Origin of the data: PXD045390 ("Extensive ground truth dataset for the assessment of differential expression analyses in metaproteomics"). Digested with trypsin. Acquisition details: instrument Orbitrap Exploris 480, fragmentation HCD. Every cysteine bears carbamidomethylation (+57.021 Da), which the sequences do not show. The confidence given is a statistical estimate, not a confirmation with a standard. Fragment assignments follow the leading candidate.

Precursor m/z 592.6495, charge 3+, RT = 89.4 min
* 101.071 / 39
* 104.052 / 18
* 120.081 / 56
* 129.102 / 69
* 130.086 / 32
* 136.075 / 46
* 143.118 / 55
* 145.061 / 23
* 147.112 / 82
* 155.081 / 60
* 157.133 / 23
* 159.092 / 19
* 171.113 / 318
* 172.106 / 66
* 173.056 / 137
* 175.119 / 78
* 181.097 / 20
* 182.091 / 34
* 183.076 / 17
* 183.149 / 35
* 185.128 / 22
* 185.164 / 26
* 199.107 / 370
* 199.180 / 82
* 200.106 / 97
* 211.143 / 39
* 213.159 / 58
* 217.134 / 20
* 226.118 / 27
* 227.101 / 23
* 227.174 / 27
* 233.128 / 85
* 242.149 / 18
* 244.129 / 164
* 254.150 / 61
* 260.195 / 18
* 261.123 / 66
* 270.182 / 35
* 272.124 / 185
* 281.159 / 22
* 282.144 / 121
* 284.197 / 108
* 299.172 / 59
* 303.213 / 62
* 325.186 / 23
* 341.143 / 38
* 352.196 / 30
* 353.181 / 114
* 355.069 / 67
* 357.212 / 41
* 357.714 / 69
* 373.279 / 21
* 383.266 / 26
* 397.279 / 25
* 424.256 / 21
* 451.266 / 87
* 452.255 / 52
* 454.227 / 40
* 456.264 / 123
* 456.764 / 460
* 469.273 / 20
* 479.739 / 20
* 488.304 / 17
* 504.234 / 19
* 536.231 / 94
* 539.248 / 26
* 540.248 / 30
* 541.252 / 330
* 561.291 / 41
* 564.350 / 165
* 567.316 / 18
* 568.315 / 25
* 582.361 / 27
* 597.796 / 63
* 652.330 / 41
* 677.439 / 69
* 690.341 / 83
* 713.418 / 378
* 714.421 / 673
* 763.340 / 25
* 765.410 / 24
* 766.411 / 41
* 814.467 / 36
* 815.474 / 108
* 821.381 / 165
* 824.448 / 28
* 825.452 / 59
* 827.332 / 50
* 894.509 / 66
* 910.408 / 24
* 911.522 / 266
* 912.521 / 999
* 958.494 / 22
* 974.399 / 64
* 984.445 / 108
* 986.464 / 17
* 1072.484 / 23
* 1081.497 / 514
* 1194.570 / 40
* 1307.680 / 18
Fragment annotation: 175.119 = y1 +R, 303.213 = y2 +K, 561.291 = y4 +EE, 690.341 = y5 +E, 821.381 = y6 +M, 984.445 = y7 +Y, 1081.497 = y8 +P, 541.252 = y8^2, 1194.570 = y9 +L, 597.796 = y9^2, 1307.680 = y10 +L, 824.448 = y14^2, 200.106 = b2 +QA, 299.172 = b3 +V, 469.273 = b5 +AV, 582.361 = b6 +L, 182.091 = b2-18, 183.076 = b2-17, 281.159 = b3-18, 282.144 = b3-17, 352.196 = b4-18, 353.181 = b4-17, 451.266 = b5-18, 452.255 = b5-17, 564.350 = b6-18, 677.439 = b7-18, 101.071 = a1, 172.106 = a2, 242.149 = internal-AVA, 270.182 = internal-VAV, 284.197 = internal-AVL, 383.266 = internal-VAVL, 397.279 = internal-AVLL, 104.052 = imm. M, 136.075 = imm. Y
Assignment: QAVAVLLPYMEEEKR
How sure: 99%
Modified residues: none
Chemical formula: C79H130N20O24S
Calculated monoisotopic mass: 1774.9288 Da
Precursor mass error: -1.2 ppm
Share of listed intensity explained: 31%
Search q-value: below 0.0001
Order taken from the database: A4-V5
Apparently also in the isolation window: DGVPTPQDIIK, charge 2, m/z 591.82; its peaks: 147.112 = y1, 173.056 = b2, 260.195 = y2, 272.124 = b3, 373.279 = y3, 488.304 = y4, 713.418 = y6, 814.467 = y7, 911.522 = y8